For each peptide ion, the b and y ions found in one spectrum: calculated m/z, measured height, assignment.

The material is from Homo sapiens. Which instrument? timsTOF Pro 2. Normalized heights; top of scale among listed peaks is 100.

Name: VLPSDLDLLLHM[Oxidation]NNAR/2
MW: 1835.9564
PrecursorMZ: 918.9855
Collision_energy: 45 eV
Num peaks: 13
360.199 95 y3
474.242 80 y4
512.271 54 b5
621.277 75 y5
625.356 45 b6
740.383 93 b7
758.336 77 y6
853.467 51 b8
871.420 63 y7
966.551 59 b9
984.504 56 y8
1079.635 31 b10
1212.615 100 y10

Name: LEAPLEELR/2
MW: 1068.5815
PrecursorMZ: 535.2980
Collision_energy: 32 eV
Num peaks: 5
314.171 100 b3
653.350 55 b6
756.425 58 y6
827.462 75 y7
956.505 29 y8

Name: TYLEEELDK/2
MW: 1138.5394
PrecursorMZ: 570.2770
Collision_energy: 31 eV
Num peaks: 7
262.140 31 y2
265.118 45 b2
504.266 43 y4
633.309 45 y5
762.352 100 y6
875.436 76 y7
1038.499 78 y8